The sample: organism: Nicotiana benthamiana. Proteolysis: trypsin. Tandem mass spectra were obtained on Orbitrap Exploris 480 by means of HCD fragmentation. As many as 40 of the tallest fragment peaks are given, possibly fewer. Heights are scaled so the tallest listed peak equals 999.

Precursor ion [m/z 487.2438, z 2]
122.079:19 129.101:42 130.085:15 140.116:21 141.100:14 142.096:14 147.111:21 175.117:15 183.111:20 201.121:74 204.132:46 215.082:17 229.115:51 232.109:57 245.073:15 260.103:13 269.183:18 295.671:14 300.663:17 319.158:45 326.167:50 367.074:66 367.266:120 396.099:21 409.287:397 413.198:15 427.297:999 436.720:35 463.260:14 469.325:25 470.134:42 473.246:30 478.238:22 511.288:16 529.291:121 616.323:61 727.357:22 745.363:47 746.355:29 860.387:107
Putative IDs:
1. IDESPLDGK, probability 99%
PTMs: none | Error: -3.4 ppm | Neutral mass: 972.473 Da
Matched peaks:
- y1-H2O, 129.101
- y1-NH3, 130.085
- y1, 147.111
- a2, 201.121
- y2, 204.132
- b2, 229.115
- y3, 319.158
- internal-PLD, 326.167
- internal-SPLD, 413.198
- precursor-H2O^2, 478.238
- y5, 529.291
- y6, 616.323
- y7-H2O, 727.357
- y7, 745.363
- y8, 860.387